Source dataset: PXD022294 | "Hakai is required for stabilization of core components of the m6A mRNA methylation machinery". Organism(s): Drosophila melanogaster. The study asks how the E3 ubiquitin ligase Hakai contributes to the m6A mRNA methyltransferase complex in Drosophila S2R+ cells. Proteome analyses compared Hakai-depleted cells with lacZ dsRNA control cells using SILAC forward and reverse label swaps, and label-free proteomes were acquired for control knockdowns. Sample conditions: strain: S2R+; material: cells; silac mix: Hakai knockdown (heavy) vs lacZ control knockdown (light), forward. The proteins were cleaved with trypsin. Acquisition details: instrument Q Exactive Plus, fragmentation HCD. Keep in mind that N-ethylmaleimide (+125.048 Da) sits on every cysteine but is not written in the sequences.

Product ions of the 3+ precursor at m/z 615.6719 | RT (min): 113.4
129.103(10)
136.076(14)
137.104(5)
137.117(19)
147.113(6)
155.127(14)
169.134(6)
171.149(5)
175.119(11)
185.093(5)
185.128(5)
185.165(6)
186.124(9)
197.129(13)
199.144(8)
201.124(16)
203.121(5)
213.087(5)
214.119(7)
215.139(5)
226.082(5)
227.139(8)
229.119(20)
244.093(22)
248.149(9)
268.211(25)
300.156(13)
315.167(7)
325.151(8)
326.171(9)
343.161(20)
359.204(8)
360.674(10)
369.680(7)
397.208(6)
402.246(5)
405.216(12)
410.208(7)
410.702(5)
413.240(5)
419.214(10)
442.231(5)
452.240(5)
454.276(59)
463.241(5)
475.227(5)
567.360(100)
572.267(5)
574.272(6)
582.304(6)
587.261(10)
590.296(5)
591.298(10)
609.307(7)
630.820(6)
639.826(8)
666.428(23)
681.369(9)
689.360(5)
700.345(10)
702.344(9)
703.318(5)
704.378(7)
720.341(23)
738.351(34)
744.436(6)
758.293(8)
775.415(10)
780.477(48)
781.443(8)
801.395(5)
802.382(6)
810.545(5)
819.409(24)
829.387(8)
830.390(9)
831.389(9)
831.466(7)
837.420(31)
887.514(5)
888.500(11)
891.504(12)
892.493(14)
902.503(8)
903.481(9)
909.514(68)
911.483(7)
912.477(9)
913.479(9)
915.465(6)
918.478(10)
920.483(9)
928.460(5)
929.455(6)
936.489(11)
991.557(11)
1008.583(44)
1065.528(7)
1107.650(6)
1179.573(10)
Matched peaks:
- y5, 567.360
- y8, 909.514
- y4, 454.276
- y7, 780.477
- y9, 1008.583
- b6, 738.351
- b7, 837.420
- y2, 268.211
- b7-H2O, 819.409
- b6-H2O, 720.341
- y6, 666.428
- int. EN, 244.093
- int. VEN, 343.161
- int. EV, 229.119
- y1-H2O, 137.117
- int. EV-CO, 201.124
- y8-NH3, 892.493
- y1, 155.127
- int. IGE, 300.156
- y8-H2O, 891.504
- b8, 936.489
- y9-NH3, 991.557
- b10, 1179.573
- b6-H2O^2, 360.674
- b5-H2O, 591.298
- b8-H2O, 918.478
- b7^2, 419.214
- b2-H2O, 248.149
- int. NV-CO, 186.124
- int. VV, 199.144
- int. VEN-H2O, 325.151
- b11^2, 639.826
- b9, 1065.528
- b6^2, 369.680
- int. NV, 214.119
- b7-H2O^2, 410.208
- b5, 609.307
- b11-H2O^2, 630.820
- y10, 1107.650
- int. EN-H2O, 226.082
- b10^2, 590.296
- b4-H2O, 463.241
- int. VV-CO, 171.149
- int. VVEN, 442.231
- int. IGEL, 413.240
- b7-NH3^2, 410.702
Best match: EK(+8)NTQEVVENVIGELK(+8) (99%)
Modifications: a heavy SILAC label on K2 and a heavy SILAC label on K16; Molecular formula: C66[13C]12H133N17[15N]4O29; Share of listed intensity explained: 67%; Bond coverage: 10 of 15; Protein: AT21416p (Past1, Q8T8W3); Protein's organism: Drosophila melanogaster